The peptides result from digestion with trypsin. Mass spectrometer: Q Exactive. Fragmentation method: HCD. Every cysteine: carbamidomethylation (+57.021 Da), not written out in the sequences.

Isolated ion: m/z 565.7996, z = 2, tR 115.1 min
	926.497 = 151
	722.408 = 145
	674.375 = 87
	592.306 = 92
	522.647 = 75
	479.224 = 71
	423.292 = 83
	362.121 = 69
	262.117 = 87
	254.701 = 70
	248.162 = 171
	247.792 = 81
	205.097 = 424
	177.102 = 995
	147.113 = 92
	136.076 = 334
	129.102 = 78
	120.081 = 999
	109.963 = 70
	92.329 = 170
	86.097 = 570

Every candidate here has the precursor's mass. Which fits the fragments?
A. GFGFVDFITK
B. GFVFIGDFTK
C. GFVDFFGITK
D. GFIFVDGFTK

A
b and y ions matched to peaks: 6 for A, 4 for B, 4 for C and 4 for D.

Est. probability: 99%
Fragment assignments: 147.11 y1+, 248.16 y2+, 722.41 y6+, 926.50 y8+, 205.10 b2+, 262.12 b3+, 129.10 y1-H2O+, 177.10 a2+, 86.10 imm(L/I), 120.08 imm(F)